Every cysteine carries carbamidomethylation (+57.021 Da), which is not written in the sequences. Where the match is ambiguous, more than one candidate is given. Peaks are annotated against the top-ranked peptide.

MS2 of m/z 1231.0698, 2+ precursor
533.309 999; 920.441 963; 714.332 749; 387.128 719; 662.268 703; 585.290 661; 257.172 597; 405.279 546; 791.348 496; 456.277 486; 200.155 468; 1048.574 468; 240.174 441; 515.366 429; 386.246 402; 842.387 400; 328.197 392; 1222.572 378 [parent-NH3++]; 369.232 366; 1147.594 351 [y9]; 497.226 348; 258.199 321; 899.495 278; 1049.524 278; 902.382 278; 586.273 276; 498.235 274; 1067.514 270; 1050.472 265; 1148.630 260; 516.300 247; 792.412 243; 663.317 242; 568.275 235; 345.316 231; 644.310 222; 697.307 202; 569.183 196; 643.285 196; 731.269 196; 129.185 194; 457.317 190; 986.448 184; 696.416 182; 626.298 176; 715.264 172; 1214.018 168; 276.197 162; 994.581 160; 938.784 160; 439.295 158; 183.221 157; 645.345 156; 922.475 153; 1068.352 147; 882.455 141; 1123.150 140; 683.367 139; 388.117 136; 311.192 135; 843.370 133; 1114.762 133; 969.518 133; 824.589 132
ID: AQQQEEQGSVNDVKEEEKEEK
Est. probability: 60%
Could also be: none

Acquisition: The spectra were recorded with HCD fragmentation. These are synthetic peptides, not a digest.